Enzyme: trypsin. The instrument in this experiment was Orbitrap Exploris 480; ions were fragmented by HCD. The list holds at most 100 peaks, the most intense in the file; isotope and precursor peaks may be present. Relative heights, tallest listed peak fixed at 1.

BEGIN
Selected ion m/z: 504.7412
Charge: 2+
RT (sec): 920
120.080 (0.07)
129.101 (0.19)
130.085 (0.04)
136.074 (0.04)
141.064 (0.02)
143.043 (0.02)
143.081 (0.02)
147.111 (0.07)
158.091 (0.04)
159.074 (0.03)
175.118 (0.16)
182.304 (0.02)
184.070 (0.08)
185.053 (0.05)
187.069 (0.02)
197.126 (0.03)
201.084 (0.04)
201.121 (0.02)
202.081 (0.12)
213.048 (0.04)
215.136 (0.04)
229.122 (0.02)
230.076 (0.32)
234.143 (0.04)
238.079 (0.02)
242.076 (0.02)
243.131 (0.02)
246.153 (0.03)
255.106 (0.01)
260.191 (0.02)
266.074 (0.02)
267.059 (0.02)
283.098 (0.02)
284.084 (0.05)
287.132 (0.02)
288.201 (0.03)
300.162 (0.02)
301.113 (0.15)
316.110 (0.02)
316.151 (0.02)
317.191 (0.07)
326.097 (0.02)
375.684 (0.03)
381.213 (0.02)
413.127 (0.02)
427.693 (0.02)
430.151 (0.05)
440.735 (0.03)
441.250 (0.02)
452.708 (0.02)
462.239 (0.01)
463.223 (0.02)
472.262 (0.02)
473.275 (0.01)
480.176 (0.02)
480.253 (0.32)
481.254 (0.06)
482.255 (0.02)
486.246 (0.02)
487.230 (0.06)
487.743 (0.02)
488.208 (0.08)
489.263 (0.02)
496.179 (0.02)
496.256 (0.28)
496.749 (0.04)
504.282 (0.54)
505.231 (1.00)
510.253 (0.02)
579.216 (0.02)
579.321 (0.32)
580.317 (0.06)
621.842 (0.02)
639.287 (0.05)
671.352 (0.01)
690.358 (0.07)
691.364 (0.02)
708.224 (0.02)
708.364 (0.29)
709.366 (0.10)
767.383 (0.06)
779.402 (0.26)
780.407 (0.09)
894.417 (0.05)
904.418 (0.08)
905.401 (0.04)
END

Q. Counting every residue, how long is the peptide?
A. 9 residues.

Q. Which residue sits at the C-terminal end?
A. Arginine (R)

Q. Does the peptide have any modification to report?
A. No modifications to list.

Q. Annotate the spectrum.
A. 175.118 (y1); 246.153 (y2); 317.191 (y3); 480.253 (y4); 579.321 (y5); 708.364 (y6); 779.402 (y7); 230.076 (b2); 301.113 (b3); 430.151 (b4); 158.091 (y1-NH3); 300.162 (y3-NH3); 463.223 (y4-NH3); 690.358 (y6-H2O); 213.048 (b2-NH3); 284.084 (b3-NH3); 413.127 (b4-NH3); 202.081 (a2); 143.081 (AA internal); 159.074 (DA-CO internal); 187.069 (DA internal); 201.084 (AE internal); 316.110 (DAE internal); 136.074 (imm(Y)); 481.254 (y4 13C); 482.255 (y4 13C2); 691.364 (y6-H2O 13C); 709.366 (y6 13C); 780.407 (y7 13C)

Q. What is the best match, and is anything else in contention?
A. NDAEVYAAR
Est. probability: 0.99

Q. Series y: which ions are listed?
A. y1, y2, y3, y4, y5, y6 and y7.

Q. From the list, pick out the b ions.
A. b2, b3 and b4.

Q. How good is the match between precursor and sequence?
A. Error +0.6 ppm vs. calculated m/z 504.7409.

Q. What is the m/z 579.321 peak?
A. The peak at m/z 579.321 is the ion y5, which here means the last 5 residues (VYAAR), charge 1+.